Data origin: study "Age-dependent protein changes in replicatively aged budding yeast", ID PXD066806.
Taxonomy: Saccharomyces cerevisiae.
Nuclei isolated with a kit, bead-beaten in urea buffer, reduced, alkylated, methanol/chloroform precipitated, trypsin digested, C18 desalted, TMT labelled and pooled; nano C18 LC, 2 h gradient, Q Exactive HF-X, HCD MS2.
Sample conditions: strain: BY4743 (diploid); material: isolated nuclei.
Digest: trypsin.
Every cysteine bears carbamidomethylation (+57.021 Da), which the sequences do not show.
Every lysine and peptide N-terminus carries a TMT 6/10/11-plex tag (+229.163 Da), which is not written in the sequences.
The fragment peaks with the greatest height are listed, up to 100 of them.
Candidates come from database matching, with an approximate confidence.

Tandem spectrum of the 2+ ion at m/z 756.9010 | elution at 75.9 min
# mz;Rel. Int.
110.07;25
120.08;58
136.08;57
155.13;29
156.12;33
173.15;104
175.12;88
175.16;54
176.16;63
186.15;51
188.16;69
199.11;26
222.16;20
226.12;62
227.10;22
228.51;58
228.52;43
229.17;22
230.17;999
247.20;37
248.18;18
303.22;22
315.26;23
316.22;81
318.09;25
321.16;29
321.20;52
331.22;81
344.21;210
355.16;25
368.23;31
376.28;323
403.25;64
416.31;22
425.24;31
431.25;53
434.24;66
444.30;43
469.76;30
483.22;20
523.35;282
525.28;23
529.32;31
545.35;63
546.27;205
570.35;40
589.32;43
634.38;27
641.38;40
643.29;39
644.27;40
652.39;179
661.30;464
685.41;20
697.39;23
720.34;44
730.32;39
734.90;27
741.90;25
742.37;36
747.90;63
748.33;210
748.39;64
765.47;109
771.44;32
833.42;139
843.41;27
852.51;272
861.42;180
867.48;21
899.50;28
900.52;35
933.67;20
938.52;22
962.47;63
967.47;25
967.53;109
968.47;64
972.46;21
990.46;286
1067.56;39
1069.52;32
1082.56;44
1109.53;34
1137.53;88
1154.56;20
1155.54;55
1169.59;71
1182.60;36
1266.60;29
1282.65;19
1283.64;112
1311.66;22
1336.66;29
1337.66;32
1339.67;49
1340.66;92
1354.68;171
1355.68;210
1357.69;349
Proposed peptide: NSDDSLEFK
Assignment confidence: high, 99%
Formula: C60[13C]8H107N13[15N]2O23; Monoisotopic mass: 1511.7873 Da; Precursor mass error: +0.1 ppm; Cleavages seen: 8 of 8; Source protein: ER-retained PMA1-suppressing protein 1 (EPS1, P40557); Protein positions: 190-198; Species: Saccharomyces cerevisiae
Marked peaks: 376.28 = y1+ | 523.35 = y2+ | 652.39 = y3+ | 765.47 = y4+ | 852.51 = y5+ | 967.53 = y6+ | 1082.56 = y7+ | 1169.59 = y8+ | 344.21 = b1+ | 431.25 = b2+ | 546.27 = b3+ | 661.30 = b4+ | 748.33 = b5+ | 861.42 = b6+ | 990.46 = b7+ | 1137.53 = b8+ | 634.38 = y3-H2O+ | 643.29 = b4-H2O+ | 644.27 = b4-NH3+ | 730.32 = b5-H2O+ | 843.41 = b6-H2O+ | 972.46 = b7-H2O+ | 316.22 = a1+ | 403.25 = a2+ | 720.34 = a5+ | 833.42 = a6+ | 962.47 = a7+ | 1109.53 = a8+ | 747.90 = p-H2O++ | 748.39 = p-NH3++ | 318.09 = internal SDD | 120.08 = F immonium | 230.17 = tag ion